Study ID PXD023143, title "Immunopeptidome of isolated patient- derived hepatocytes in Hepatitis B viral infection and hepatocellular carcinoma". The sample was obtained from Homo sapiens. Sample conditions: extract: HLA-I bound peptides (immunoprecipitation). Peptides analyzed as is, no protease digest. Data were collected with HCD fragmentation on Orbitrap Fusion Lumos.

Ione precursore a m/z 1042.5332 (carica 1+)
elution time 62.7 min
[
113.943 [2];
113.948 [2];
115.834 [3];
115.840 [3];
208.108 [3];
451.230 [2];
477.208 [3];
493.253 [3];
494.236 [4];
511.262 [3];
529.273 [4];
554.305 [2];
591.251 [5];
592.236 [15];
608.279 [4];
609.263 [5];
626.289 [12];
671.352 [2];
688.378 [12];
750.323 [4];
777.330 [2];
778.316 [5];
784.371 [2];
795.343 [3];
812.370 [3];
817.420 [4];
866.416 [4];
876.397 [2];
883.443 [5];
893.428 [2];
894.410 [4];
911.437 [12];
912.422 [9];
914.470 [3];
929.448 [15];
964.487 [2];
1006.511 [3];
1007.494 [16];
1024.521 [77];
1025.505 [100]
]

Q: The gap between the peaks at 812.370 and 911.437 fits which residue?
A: The gap amounts to 99.067; the matching residue is valine (V) at residue mass 99.068.

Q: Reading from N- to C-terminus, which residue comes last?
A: That is leucine or isoleucine (L/I).

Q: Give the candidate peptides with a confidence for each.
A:
1. QPERDWVL [very high]

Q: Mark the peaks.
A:
493.253 b4-H2O
494.236 b4-NH3
511.262 b4
608.279 b5-H2O
609.263 b5-NH3
626.289 b5
671.352 y5-NH3
688.378 y5
784.371 a6
795.343 b6-NH3
812.370 b6
817.420 y6
883.443 a7
893.428 b7-H2O
894.410 b7-NH3
911.437 b7
914.470 y7
1024.521 precursor-H2O
1025.505 precursor-NH3

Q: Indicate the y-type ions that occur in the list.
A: y5, y6 and y7.

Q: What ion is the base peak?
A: m/z 1025.505 = precursor-NH3; the whole peptide after loss of ammonia.